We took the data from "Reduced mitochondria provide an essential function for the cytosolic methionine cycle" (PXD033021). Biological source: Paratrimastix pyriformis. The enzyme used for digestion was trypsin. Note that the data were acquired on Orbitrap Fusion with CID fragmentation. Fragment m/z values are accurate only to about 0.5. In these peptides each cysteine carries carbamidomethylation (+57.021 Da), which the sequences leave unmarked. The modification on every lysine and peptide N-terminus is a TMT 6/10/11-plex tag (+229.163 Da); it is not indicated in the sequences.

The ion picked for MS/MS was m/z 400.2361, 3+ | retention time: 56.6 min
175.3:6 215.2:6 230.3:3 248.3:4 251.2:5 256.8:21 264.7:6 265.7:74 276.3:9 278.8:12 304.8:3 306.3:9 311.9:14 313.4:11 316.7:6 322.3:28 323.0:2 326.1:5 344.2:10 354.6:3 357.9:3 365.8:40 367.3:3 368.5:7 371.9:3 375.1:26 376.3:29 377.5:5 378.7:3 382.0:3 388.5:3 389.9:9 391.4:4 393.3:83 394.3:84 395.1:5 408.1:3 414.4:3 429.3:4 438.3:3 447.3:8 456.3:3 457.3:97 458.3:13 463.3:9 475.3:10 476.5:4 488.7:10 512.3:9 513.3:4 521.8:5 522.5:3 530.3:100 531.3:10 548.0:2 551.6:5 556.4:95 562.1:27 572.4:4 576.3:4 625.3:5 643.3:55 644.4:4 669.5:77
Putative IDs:
#1 NIVLHSMR	0.99
Mods: only the fixed ones; Precursor error: +0.8 ppm; Intensity explained: 73%; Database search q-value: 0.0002; Protein's organism: Paratrimastix pyriformis; Observed mass: 1197.686 Da; Order not shown by the fragments: none
Ions assigned: 175.3 -> y1+, 306.3 -> y2+, 393.3 -> y3+, 530.3 -> y4+, 265.7 -> y4++, 643.3 -> y5+, 322.3 -> y5++, 344.2 -> b1+, 457.3 -> b2+, 556.4 -> b3+, 669.5 -> b4+, 447.3 -> b6++, 375.1 -> y3-H2O+, 256.8 -> y4-H2O++, 313.4 -> y5-H2O++, 429.3 -> a2+, 394.3 -> p-H2O+++, 458.3 -> b2+ 13C, 531.3 -> y4+ 13C, 644.4 -> y5+ 13C